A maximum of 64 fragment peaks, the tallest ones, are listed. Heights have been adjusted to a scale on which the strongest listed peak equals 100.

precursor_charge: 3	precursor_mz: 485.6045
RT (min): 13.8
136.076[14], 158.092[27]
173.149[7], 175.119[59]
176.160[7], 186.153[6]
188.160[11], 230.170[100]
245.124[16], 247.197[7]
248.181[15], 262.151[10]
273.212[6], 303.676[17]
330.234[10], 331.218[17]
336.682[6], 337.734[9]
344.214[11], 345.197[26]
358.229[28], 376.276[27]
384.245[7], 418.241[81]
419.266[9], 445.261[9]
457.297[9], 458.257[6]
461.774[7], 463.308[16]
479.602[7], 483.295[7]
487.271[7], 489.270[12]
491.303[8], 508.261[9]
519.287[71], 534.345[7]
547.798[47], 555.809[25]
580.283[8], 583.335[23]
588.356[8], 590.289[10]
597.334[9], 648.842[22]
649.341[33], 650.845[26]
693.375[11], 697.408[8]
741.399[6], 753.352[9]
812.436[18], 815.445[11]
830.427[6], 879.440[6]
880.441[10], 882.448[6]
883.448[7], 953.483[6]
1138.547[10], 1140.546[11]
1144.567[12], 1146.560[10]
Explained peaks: 136.08 Imm-Y, 158.09 y1-NH3, 175.12 y1, 230.17 cleaved tag, 245.12 y2-NH3, 262.15 y2, 345.20 b1, 418.24 y4, 461.77 b4^2, 479.60 parent-H2O^3, 519.29 b5^2, 547.80 b6^2, 555.81 y8^2, 590.29 y6, 597.33 b7^2, 693.38 internal K[+229.1629]YGD, 753.35 y7
Ranking:
1) [+229.1629]-DK[+229.1629]YGDGVSR (prob. 0.99)
Modified residues: a TMT 6/10/11-plex tag on the N-terminus and a TMT 6/10/11-plex tag on K2
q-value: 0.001
Observed mass: 1453.792 Da

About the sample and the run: Sample: Rattus norvegicus. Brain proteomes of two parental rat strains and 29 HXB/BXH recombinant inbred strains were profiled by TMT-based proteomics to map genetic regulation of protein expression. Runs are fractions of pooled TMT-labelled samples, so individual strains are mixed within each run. Experimental condition: material: whole brain. Proteolytic enzyme: trypsin. Fragment spectra were generated by HCD and measured on Orbitrap Fusion.